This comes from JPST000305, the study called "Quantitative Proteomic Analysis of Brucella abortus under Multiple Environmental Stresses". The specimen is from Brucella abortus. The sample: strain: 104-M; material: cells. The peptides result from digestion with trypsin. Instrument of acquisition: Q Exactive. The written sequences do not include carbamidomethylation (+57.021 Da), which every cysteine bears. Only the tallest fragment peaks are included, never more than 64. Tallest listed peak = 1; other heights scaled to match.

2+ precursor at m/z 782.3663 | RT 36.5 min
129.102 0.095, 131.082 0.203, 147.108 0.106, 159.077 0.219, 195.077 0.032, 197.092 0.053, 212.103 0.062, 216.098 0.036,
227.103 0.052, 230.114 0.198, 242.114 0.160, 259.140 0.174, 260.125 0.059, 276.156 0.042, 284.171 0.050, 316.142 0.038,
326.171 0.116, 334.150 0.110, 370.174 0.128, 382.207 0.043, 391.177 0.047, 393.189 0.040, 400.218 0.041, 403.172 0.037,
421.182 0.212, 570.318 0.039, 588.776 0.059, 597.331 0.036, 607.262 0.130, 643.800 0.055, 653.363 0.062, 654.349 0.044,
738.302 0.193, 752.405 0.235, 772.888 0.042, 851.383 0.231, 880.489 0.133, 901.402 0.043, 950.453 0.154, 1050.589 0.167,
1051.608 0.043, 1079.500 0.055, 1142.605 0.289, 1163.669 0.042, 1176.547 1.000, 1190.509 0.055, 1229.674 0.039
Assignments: 276.156 y2 +EK; 607.262 y5 +SED; 738.302 y6 +M; 851.383 y7 +I; 950.453 y8 +V; 1079.500 y9 +E; 1176.547 y10 +P; 588.776 y10++; 159.077 b2 +SA; 260.125 b3 +T; 129.102 y1-H2O; 643.800 y11-H2O++; 242.114 b3-H2O; 370.174 b4-H2O; 131.082 a2; 212.103 int(TQ-H2O); 227.103 int(PE); 230.114 int(TQ); 326.171 int(PEV)
Candidate sequences:
* SATQPEVIMSEDEK: 99%
Elemental formula: C64H106N16O27S | Theoretical neutral mass: 1562.7134 Da | Intensity explained: 58% | Cleavages seen: 9 of 13 | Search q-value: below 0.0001 | Species: Brucella abortus | Order not shown by the fragments: S1-A2, S10-D12, E13-K14